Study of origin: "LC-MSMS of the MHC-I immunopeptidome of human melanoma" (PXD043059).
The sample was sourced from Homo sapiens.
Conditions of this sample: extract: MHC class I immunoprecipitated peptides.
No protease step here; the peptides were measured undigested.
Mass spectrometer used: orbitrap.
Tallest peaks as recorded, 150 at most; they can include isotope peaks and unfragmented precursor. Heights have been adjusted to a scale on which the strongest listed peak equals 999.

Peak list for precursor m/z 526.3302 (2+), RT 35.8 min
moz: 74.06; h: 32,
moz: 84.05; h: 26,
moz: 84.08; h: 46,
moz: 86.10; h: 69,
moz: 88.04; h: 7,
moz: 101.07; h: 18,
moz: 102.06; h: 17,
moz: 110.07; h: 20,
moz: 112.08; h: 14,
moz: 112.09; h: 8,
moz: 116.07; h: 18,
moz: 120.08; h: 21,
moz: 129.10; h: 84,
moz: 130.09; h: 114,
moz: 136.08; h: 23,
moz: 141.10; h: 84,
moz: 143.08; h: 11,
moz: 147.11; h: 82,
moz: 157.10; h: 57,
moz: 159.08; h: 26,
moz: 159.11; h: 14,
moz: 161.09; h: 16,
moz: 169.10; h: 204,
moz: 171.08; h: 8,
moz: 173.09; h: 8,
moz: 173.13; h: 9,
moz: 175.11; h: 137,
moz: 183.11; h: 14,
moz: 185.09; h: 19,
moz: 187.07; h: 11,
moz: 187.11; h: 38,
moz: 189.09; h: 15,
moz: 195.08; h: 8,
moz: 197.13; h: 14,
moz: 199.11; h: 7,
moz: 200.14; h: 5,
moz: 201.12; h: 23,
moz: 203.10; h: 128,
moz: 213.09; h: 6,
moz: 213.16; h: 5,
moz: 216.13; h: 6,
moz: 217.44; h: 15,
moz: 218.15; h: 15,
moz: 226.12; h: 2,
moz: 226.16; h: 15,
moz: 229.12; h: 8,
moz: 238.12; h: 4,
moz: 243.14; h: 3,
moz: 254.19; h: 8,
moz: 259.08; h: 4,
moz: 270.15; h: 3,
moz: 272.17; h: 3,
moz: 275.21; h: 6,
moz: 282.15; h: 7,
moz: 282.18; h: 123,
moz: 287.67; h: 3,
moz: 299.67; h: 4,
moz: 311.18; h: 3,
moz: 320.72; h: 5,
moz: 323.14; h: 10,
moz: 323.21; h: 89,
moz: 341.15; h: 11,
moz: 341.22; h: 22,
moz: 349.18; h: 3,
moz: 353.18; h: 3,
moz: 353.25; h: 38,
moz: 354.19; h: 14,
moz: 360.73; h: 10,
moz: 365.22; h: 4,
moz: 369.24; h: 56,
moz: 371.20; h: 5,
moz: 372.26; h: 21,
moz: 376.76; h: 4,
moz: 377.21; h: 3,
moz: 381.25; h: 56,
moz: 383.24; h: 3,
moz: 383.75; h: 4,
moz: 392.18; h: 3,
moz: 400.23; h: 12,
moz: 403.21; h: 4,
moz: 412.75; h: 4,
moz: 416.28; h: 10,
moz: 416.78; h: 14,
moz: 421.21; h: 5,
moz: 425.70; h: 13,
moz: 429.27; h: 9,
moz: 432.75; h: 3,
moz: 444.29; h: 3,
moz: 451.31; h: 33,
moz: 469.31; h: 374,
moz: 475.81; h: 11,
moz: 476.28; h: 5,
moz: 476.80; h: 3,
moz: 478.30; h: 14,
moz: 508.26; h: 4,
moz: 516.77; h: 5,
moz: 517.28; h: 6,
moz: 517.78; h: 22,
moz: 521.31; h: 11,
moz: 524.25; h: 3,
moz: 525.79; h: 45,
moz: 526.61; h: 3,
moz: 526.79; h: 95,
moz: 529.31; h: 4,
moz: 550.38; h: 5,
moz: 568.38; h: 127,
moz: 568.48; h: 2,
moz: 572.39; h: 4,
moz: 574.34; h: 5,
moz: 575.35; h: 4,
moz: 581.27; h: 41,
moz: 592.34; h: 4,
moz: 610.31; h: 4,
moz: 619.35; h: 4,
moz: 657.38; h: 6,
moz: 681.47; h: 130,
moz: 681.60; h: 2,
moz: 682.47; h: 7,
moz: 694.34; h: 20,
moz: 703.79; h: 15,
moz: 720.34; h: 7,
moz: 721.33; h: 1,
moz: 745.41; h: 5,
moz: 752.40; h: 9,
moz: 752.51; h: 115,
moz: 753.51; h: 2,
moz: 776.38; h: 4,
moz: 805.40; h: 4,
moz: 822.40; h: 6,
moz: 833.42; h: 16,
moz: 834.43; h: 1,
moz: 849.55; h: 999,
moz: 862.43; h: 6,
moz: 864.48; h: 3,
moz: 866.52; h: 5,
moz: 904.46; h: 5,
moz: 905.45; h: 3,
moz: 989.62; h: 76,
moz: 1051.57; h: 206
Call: TTPAIVPPKK [0.99]
Theoretical neutral mass: 1050.6437 Da
Precursor error: +2.0 ppm
Bonds covered: 9 of 9
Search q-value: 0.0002
Source protein: Probable helicase senataxin (SETX, Q7Z333)
Position in protein: 1264-1273
Organism: Homo sapiens
Interpreted peaks: 74.06: a1; 84.08: K-NH3 immonium; 86.10: L/I immonium; 129.10: y1-H2O; 130.09: y1-NH3; 141.10: int PA-CO; 147.11: y1; 169.10: int PA; 175.11: a2; 185.09: b2-H2O; 197.13: int VP; 199.11: int TP; 203.10: b2; 213.16: int IV; 226.16: int PK; 270.15: int TPA; 275.21: y2; 282.15: b3-H2O; 282.18: int PAI; 323.21: int PPK; 353.18: b4-H2O; 371.20: b4; 372.26: y3; 376.76: y7++; 381.25: int PAIV; 451.31: y4-H2O; 469.31: y4; 475.81: y9++; 478.30: int PAIVP; 568.38: y5; 575.35: int PAIVPP; 681.47: y6; 682.47: y6 iso1; 752.51: y7; 753.51: y7 iso1; 849.55: y8